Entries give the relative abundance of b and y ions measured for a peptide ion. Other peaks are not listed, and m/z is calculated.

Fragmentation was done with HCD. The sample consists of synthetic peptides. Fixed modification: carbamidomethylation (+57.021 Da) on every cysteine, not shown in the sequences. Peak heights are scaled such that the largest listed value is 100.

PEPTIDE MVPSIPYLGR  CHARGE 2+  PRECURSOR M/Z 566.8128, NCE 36
175.119[3.0%] y1
231.116[5.0%] b2
232.140[1.0%] y2
303.174[7.0%] y5 2+
345.224[2.0%] y3
359.716[2.0%] y6 2+
451.758[3.0%] y8 2+
508.288[4.0%] y4
605.341[100.0%] y5
718.425[11.0%] y6
805.457[21.0%] y7
902.509[48.0%] y8

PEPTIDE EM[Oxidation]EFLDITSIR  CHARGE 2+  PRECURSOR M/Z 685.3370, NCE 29
175.119[11.0%] y1
277.085[20.0%] b2
288.203[4.0%] y2
375.235[17.0%] y3
406.128[11.0%] b3
476.283[42.0%] y4
553.196[4.0%] b4
589.367[43.0%] y5
620.816[2.0%] y10 2+
666.280[1.0%] b5
704.394[100.0%] y6
781.307[1.0%] b6
817.478[82.0%] y7
964.546[49.0%] y8
1093.589[60.0%] y9

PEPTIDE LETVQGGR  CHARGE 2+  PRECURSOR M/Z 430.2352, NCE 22
175.119[3.0%] y1
243.134[46.0%] b2
289.162[12.0%] y3
309.172[6.0%] y6 2+
344.182[8.0%] b3
373.693[2.0%] y7 2+
417.220[25.0%] y4
516.289[15.0%] y5
617.337[100.0%] y6
685.352[1.0%] b7
746.379[14.0%] y7

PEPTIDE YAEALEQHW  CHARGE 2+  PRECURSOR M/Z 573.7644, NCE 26
205.097[4.0%] y1
235.108[85.0%] b2
342.156[21.0%] y2
356.674[4.0%] y5 2+
364.150[35.0%] b3
392.193[1.0%] y6 2+
435.187[21.0%] b4
456.714[5.0%] y7 2+
470.215[14.0%] y3
471.719[4.0%] b8 2+
492.233[2.0%] y8 2+
548.271[7.0%] b5
599.257[40.0%] y4
677.314[2.0%] b6
712.341[48.0%] y5
783.378[68.0%] y6
805.373[2.0%] b7
912.421[100.0%] y7
942.432[5.0%] b8
983.458[39.0%] y8

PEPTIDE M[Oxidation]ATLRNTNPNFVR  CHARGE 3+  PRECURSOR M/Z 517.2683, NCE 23
175.119[4.7%] y1
219.080[39.5%] b2
274.187[2.3%] y2
316.679[95.4%] y5 2+
320.127[7.0%] b3
352.181[4.7%] b6 2+
373.701[4.7%] y6 2+
402.705[18.6%] b7 2+
421.256[11.6%] y3
459.727[39.5%] b8 2+
481.246[14.0%] y8 2+
508.253[2.3%] b9 2+
535.299[11.6%] y4
559.297[11.6%] y9 2+
615.839[27.9%] y10 2+
632.352[100.0%] y5
666.363[90.7%] y11 2+
701.881[27.9%] y12 2+
703.356[2.3%] b6
746.394[7.0%] y6
804.403[4.7%] b7
918.446[20.9%] b8

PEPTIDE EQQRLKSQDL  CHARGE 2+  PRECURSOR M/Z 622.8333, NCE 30
132.102[6.0%] y1
247.129[10.0%] y2
258.108[18.0%] b2
375.187[6.0%] y3
386.167[2.0%] b3
435.743[6.0%] b7 2+
462.219[14.0%] y4
494.283[5.0%] y8 2+
499.773[23.0%] b8 2+
542.268[13.0%] b4
557.286[100.0%] b9 2+
558.312[17.0%] y9 2+
590.314[11.0%] y5
655.352[15.0%] b5
703.398[4.0%] y6
783.447[63.0%] b6
859.500[5.0%] y7
870.479[12.0%] b7
987.558[10.0%] y8
998.538[6.0%] b8

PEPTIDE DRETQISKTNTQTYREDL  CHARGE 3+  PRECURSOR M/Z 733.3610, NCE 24
695.336[100.0%] y5
728.357[66.7%] y12 2+
743.368[66.7%] b6
796.384[33.3%] y6
830.400[33.3%] b7

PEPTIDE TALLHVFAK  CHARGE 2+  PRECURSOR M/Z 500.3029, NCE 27
147.113[20.0%] y1
173.092[83.0%] b2
218.150[14.0%] y2
286.176[55.0%] b3
301.176[14.0%] y5 2+
357.719[13.0%] y6 2+
365.218[21.0%] y3
399.260[6.0%] b4
414.261[100.0%] y7 2+
449.779[40.0%] y8 2+
464.287[24.0%] y4
536.319[11.0%] b5
601.346[74.0%] y5
635.388[12.0%] b6
714.430[67.0%] y6
782.456[8.0%] b7
827.514[64.0%] y7
853.493[11.0%] b8
898.551[6.0%] y8